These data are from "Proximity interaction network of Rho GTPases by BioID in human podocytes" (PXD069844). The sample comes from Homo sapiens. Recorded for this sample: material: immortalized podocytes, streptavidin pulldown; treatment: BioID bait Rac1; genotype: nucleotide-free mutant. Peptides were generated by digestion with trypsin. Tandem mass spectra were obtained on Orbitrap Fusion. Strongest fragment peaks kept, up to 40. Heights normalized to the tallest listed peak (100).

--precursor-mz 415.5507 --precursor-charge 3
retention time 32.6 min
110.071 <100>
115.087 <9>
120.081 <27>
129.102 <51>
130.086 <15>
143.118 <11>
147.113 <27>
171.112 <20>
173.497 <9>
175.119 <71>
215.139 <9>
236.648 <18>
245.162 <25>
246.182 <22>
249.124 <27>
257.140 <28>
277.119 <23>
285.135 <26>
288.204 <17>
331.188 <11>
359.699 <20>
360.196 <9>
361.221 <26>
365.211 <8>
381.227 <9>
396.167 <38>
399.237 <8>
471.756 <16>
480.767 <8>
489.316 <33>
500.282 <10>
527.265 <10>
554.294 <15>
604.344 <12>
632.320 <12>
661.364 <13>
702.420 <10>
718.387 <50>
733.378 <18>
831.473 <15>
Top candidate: HFELGGDKK[+58.0055]R
Match confidence: 0.70
Ions assigned: 175.119 [y1+] | 361.221 [y2+] | 489.316 [y3+] | 245.162 [y3++] | 604.344 [y4+] | 661.364 [y5+] | 331.188 [y5++] | 718.387 [y6+] | 359.699 [y6++] | 831.473 [y7+] | 480.767 [y8++] | 554.294 [y9++] | 285.135 [b2+] | 527.265 [b4+] | 236.648 [y3-NH3++] | 471.756 [y8-H2O++] | 396.167 [b3-H2O+] | 257.140 [a2+] | 143.118 [int(LG-CO)] | 171.112 [int(LG)] | 249.124 [int(FE-CO)] | 277.119 [int(FE)] | 110.071 [imm(H)] | 120.081 [imm(F)]